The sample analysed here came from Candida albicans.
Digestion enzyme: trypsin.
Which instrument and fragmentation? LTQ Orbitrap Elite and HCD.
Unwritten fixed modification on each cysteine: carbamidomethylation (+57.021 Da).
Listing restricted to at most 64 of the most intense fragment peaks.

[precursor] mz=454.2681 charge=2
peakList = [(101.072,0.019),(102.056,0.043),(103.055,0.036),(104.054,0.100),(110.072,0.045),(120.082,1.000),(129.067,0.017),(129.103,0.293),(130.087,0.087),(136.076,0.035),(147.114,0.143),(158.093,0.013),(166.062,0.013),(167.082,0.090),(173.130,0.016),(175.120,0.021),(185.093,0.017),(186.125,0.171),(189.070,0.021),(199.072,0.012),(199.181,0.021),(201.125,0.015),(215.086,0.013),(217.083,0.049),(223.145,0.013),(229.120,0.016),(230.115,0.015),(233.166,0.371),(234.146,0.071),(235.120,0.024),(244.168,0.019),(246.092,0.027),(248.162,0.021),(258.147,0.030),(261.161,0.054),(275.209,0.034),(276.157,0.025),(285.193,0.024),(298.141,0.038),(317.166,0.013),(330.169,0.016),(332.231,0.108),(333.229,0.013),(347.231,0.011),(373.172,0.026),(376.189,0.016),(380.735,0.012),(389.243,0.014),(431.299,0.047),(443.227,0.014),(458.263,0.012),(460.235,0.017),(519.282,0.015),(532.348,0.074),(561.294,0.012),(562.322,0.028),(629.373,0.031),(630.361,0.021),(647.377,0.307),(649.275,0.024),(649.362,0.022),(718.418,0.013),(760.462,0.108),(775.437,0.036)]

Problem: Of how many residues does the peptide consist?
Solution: Number of residues: 8.

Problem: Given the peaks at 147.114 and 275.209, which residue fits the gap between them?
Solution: Spacing 128.095 -> lysine (K), residue mass 128.095.

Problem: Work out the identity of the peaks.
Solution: imm F = 120.08, a2 = 233.17, y6 = 647.38, y1-H2O = 129.10, int(GK) = 186.13, y1 = 147.11, y7 = 760.46, y3 = 332.23, y1-NH3 = 130.09, y5 = 532.35, b2 = 261.16, int(DT) = 217.08, y4 = 431.30, y2 = 275.21, int(TVG) = 258.15, int(DTVG) = 373.17, int(VGK) = 285.19, b3 = 376.19, int(TV-CO) = 173.13, int(LDT) = 330.17, int(LD) = 229.12, int(TV) = 201.13, y7++ = 380.74, int(DT-H2O) = 199.07

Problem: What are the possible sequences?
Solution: FLDTVGKK (prob. 99%)

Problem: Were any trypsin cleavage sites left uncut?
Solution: The peptide has 1, after K7.

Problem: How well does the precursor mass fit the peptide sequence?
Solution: The theoretical m/z is 454.2660, which gives an error of +4.6 ppm.

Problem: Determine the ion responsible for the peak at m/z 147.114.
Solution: The ion observed at m/z 147.114 is y1. It represents the last residue (K), charge 1+.